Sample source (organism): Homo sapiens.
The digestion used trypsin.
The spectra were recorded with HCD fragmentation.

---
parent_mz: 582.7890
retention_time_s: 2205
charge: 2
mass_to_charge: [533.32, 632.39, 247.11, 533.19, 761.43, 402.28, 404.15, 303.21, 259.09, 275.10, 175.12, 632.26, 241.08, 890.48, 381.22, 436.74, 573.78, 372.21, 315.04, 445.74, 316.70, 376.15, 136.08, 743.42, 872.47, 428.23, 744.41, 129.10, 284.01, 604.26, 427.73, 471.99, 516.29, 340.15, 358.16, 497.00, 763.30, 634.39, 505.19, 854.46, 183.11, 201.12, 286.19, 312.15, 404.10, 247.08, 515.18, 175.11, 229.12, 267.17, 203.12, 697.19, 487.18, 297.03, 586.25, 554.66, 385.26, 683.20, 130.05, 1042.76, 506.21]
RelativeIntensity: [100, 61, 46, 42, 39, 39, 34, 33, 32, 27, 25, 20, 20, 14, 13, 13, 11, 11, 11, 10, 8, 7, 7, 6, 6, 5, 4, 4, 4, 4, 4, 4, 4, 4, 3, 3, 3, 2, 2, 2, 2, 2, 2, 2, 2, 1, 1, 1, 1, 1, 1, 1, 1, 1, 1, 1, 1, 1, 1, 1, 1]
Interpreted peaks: 175.12 is y1 +R; 303.21 is y2 +K; 402.28 is y3 +V; 533.32 is y4 +M; 267.17 is y4^2; 632.39 is y5 +V; 316.70 is y5^2; 761.43 is y6 +E; 381.22 is y6^2; 890.48 is y7 +E; 445.74 is y7^2; 275.10 is b2 +(pyro)-QY; 404.15 is b3 +E; 533.19 is b4 +E; 632.26 is b5 +V; 763.30 is b6 +M; 286.19 is y2-NH3; 385.26 is y3-NH3; 516.29 is y4-NH3; 743.42 is y6-H2O; 744.41 is y6-NH3; 372.21 is y6-H2O^2; 872.47 is y7-H2O; 436.74 is y7-H2O^2; 515.18 is b4-H2O; 247.11 is a2; 376.15 is a3; 505.19 is a4; 604.26 is a5; 573.78 is p-H2O^2; 201.12 is internal-EV-CO; 229.12 is internal-EV; 241.08 is internal-EE-H2O; 259.09 is internal-EE; 340.15 is internal-EEV-H2O; 358.16 is internal-EEV; 136.08 is immonium Y
Proposed peptides:
- (pyro)-QYEEVMVKR (prob. 99%)
Mods: cyclisation to pyroglutamate on the N-terminus | Chemical formula: C51H81N13O16S | Precursor error: -0.9 ppm | Share of listed intensity explained: 92% | Protein: Protein Abitram (ABITRAM, Q9NX38) | Location: 165-173 | Species: Homo sapiens | Order taken from the database: Q1-Y2